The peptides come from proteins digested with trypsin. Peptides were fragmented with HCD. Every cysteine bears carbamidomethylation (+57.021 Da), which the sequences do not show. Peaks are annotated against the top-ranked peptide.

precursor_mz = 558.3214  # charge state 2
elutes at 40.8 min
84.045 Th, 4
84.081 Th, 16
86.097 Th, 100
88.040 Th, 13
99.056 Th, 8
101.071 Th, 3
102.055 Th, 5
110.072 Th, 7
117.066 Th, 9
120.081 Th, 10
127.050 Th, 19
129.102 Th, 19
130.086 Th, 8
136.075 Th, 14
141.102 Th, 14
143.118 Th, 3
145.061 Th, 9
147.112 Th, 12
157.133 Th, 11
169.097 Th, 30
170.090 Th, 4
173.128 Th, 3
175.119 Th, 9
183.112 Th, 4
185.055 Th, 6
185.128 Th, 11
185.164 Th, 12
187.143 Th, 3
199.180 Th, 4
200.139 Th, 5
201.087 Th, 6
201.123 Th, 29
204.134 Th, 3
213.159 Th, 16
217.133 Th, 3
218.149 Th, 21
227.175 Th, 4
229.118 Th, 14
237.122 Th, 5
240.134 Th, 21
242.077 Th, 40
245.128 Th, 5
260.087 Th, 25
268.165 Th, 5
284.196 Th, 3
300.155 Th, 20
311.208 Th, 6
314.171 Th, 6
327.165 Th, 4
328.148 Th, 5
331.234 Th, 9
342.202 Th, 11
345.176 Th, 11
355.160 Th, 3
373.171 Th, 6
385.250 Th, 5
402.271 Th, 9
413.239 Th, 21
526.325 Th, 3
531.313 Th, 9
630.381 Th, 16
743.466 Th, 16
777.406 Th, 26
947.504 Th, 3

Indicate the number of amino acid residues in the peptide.
Residue count: 11.

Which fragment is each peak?
  84.045 immonium E-H2O
  84.081 immonium K-NH3
  86.097 immonium L/I
  88.040 immonium D
  102.055 immonium E
  117.066 a2
  127.050 b2-H2O
  129.102 y1-H2O
  130.086 y1-NH3
  145.061 b2
  147.112 y1
  157.133 AI-CO internal
  185.128 AI internal
  185.164 LV-CO internal
  199.180 IL-CO internal
  200.139 y2-H2O
  201.087 EA internal
  201.123 y2-NH3
  213.159 LV internal
  218.149 y2
  227.175 IL internal
  229.118 DI internal
  242.077 b3-H2O
  260.087 b3
  300.155 VEA internal
  314.171 EAI internal
  331.234 y3
  342.202 DIL internal
  345.176 a4
  355.160 b4-H2O
  373.171 b4
  402.271 y4
  413.239 LVEA internal
  531.313 y5
  630.381 y6
  743.466 y7

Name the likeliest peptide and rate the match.
GSDILVEAIAK (99%)

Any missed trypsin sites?
No site was missed.